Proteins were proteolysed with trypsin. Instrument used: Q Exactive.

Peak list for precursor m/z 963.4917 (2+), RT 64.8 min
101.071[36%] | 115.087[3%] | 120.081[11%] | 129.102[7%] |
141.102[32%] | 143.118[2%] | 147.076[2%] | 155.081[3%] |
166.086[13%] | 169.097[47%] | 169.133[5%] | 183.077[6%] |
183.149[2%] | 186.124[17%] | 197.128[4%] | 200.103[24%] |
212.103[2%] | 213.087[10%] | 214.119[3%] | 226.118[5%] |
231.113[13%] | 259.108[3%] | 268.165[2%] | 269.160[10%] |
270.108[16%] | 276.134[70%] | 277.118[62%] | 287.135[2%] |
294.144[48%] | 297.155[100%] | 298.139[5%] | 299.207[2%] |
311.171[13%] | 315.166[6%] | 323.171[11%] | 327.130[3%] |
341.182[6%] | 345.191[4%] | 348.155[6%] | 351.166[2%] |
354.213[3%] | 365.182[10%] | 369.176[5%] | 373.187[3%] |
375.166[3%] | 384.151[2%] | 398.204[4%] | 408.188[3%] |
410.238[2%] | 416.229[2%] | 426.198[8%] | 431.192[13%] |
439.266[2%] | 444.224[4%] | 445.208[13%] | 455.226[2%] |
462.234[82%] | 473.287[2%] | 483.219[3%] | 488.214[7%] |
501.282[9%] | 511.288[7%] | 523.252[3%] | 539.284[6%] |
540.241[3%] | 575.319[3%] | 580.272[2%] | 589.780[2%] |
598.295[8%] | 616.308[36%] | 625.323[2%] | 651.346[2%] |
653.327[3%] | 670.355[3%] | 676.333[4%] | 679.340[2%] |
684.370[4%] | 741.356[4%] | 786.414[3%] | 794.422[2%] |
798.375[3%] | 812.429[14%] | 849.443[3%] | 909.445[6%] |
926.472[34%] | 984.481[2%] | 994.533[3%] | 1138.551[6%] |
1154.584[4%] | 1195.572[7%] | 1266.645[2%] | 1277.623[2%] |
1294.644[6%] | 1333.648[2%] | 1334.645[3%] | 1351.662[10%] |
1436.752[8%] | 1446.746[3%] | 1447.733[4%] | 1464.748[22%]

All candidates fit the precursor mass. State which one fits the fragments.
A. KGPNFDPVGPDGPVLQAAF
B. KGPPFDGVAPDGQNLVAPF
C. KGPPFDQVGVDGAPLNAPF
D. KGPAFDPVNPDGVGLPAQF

Selected: D, KGPAFDPVNPDGVGLPAQF.

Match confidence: firm, 99%
Ions assigned: 297.155 is int. PAQ, 462.234 is y4, 276.134 is y2-H2O, 277.118 is y2-NH3, 294.144 is y2, 169.097 is b2-NH3, 101.071 is Imm-Q, 616.308 is b6, 926.472 is b9, 200.103 is int. AQ, 1464.748 is b15, 186.124 is b2, 270.108 is int. PDG, 812.429 is b8, 311.171 is int. PVN, 166.086 is y1, 431.192 is int. PAFD, 445.208 is y4-NH3, 120.081 is Imm-F, 1351.662 is b14, 213.087 is int. DP, 365.182 is y3, 501.282 is b5, 598.295 is b12++, 1436.752 is a15, 426.198 is int. DPVN, 1195.572 is b12, 909.445 is b9-NH3, 1294.644 is b13, 348.155 is y3-NH3, 539.284 is int. PDGVGL, 1138.551 is b11, 369.176 is int. PDGV, 226.118 is int. GPA, 169.133 is int. PV-CO, 197.128 is int. PV, 444.224 is y4-H2O, 676.333 is b14++, 1447.733 is b15-NH3, 327.130 is int. NPD, 1446.746 is b15-H2O, 575.319 is y5, 155.081 is int. GP, 1334.645 is b14-NH3, 373.187 is int. GPAF, 523.252 is int. PVNPD, 354.213 is b4, 214.119 is int. VN, 212.103 is int. NP, 455.226 is b9-NH3++, 589.780 is b12-NH3++, 1266.645 is a13, 580.272 is int. PVNPDG, 410.238 is int. LPAQ, 1333.648 is b14-H2O, 268.165 is int. GLP, 1277.623 is b13-NH3, 384.151 is int. NPDG, 794.422 is b8-H2O, 473.287 is a5